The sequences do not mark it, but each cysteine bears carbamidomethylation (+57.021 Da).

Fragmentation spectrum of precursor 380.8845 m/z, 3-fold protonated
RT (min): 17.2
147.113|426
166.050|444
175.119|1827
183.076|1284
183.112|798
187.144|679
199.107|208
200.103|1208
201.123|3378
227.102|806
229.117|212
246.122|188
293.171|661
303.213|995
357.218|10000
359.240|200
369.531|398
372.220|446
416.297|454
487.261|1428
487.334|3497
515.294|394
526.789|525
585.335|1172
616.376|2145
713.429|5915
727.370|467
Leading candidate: AQEVPEALRK, probability 50%; alternatively AQEVPEAIRK, probability 50%
Observed mass: 1139.632 Da
Ion assignments under the best match: 357.218: y6²⁺, 713.429: y6, 487.334: y4, 201.123: internal EV-CO, 616.376: y5, 183.076: b2-NH3, 200.103: b2, 303.213: y2, 227.102: internal PE, 526.789: y9-NH3²⁺, 416.297: y3, 147.113: y1, 229.117: internal EV, 199.107: internal PE-CO

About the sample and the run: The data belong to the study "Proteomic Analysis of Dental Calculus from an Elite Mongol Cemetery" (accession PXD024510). The sample: organism: Homo sapiens; material: dental calculus (archaeological); extract: SP3 protein extraction, trypsin digest. Peptides were generated by digestion with trypsin. Mass spectrometer: Q Exactive.